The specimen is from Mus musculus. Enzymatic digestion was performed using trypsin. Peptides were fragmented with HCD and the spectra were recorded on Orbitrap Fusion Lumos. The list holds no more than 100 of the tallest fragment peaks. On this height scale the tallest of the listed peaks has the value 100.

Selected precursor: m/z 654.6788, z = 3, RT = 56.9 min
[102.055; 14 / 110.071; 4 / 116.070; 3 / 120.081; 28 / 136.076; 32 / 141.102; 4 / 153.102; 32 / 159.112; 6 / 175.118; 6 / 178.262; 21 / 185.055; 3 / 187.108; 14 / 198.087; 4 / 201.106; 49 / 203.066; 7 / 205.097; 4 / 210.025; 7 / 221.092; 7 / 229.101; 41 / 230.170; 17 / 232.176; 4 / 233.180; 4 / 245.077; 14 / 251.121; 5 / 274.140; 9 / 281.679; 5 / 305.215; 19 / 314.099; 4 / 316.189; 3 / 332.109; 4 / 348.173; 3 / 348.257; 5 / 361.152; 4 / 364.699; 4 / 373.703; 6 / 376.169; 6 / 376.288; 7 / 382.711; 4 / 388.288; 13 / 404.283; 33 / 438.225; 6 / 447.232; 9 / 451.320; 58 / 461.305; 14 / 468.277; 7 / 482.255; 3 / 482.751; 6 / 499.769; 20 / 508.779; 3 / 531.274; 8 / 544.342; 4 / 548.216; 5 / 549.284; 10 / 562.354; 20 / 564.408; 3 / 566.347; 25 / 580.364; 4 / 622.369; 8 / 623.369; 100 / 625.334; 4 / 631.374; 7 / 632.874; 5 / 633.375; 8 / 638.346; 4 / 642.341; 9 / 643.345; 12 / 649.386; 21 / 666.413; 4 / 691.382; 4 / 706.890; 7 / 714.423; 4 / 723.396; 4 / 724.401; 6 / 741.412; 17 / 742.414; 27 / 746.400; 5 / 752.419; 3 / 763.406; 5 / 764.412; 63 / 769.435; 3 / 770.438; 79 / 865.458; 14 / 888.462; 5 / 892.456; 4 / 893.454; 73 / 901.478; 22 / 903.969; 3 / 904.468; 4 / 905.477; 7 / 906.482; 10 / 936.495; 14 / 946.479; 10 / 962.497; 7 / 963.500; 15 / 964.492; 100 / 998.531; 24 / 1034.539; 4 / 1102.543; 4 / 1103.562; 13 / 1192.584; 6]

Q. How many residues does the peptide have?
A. 13 residues in total.

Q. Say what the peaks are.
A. 451.320 = y1 | 566.347 = y2 | 623.369 = y3 | 770.438 = y4 | 901.478 = y5 | 998.531 = y6 | 499.769 = y6++ | 404.283 = b1 | 461.305 = b2 | 562.354 = b3 | 649.386 = b4 | 764.412 = b5 | 893.454 = b6 | 964.492 = b7 | 1192.584 = b9 | 544.342 = b3-H2O | 631.374 = b4-H2O | 746.400 = b5-H2O | 946.479 = b7-H2O | 376.288 = a1 | 865.458 = a6 | 936.495 = a7 | 185.055 = SD-H2O internal | 201.106 = PM-CO internal | 203.066 = SD internal | 205.097 = FG internal | 229.101 = PM internal | 245.077 = DE internal | 314.099 = SDE-H2O internal | 332.109 = SDE internal | 376.169 = PMF internal | 548.216 = PMFGD internal | 102.055 = imm(E) | 120.081 = imm(F) | 305.215 = whole tag

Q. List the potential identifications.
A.
* [TMTpro]-VGTSDEAPMFGDK[TMTpro] | 99%

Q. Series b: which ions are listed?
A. b1, b2, b3, b4, b5, b6, b7 and b9.